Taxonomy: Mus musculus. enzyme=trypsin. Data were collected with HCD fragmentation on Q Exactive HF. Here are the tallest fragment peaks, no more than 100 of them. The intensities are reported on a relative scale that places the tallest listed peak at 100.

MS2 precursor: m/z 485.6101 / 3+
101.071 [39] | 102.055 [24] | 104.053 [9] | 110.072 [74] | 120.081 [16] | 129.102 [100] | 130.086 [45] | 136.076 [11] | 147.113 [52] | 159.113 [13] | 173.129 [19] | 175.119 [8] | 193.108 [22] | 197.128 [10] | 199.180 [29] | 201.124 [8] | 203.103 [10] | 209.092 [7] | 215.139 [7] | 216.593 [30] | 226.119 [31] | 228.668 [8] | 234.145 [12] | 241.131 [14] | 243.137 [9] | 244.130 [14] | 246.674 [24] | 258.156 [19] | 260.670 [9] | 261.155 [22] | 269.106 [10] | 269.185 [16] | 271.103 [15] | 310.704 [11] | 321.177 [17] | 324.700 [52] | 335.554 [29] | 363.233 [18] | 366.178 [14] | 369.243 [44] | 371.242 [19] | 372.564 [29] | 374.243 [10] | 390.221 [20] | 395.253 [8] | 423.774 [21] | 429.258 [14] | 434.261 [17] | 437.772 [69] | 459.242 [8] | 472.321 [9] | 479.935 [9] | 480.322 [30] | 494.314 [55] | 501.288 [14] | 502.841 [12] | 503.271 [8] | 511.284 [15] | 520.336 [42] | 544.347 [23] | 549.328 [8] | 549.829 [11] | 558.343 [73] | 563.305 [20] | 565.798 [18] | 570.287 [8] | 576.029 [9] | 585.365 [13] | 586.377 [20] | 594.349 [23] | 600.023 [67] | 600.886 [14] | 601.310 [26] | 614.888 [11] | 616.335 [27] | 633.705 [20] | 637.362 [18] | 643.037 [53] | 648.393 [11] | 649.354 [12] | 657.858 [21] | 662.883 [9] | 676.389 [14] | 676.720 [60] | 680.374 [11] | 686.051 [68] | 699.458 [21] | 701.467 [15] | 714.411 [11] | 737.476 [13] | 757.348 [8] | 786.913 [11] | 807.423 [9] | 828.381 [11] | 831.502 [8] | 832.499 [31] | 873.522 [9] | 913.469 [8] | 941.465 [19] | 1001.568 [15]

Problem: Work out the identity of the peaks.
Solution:
147.113,y(1) +K
234.145,y(2) +S
321.177,y(3) +S
434.261,y(4) +L
563.305,y(5) +E
676.389,y(6) +I
807.423,y(7) +M
520.336,b(4)
260.670,b(4)++
648.393,b(5) +Q
324.700,b(5)++
390.221,b(6)++ +M
511.284,b(8)++ +IE
129.102,y(1)-H2O
130.086,y(1)-NH3
459.242,y(8)-H2O++
479.935,precursor-NH3+++
101.071,immonium Q
102.055,immonium E
104.053,immonium M
110.072,immonium H

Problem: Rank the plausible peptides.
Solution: LRLHQMIELSSK [99%]

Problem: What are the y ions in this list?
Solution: y1, y2, y3, y4, y5, y6 and y7.

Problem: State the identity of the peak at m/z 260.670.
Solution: m/z: 260.670 | Ion: b(4)++ | Description: the first 4 residues (LRLH), charge 2+

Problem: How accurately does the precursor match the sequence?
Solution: Theory gives m/z 485.6098; the error is then +0.7 ppm.